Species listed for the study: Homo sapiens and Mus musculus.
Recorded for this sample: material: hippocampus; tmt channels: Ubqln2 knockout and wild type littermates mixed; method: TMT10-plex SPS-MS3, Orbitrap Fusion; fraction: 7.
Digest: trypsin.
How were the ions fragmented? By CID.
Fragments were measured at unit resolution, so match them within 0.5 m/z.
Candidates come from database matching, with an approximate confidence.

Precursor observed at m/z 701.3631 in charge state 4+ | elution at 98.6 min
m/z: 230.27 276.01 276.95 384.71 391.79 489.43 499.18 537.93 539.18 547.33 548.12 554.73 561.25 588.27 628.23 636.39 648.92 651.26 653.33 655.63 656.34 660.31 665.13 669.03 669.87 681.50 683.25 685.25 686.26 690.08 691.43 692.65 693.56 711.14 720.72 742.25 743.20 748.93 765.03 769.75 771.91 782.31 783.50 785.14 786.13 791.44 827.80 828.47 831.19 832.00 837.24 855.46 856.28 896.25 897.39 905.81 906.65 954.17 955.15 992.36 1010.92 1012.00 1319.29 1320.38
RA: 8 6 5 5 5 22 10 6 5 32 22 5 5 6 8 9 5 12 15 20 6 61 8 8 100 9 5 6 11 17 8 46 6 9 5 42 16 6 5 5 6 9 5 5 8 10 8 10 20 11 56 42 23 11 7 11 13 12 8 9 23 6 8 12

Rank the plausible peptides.
* (tmt)-ASC(cam)YGQTEK(tmt)PETPLHTLHQF (0.99)

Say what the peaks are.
[(782.31, "y6"), (391.79, "y6^2"), (992.36, "y8"), (547.33, "y9^2"), (660.31, "y11^2"), (954.17, "y14^2"), (636.39, "y14^3"), (711.14, "b4"), (896.25, "b6"), (742.25, "b9^2"), (855.46, "b11^2"), (905.81, "b12^2"), (1010.92, "b14^2"), (837.24, "b18^3"), (1319.29, "b19^2"), (628.23, "y5-NH3"), (683.25, "a4"), (783.50, "y6 M+1"), (897.39, "b6 M+1")]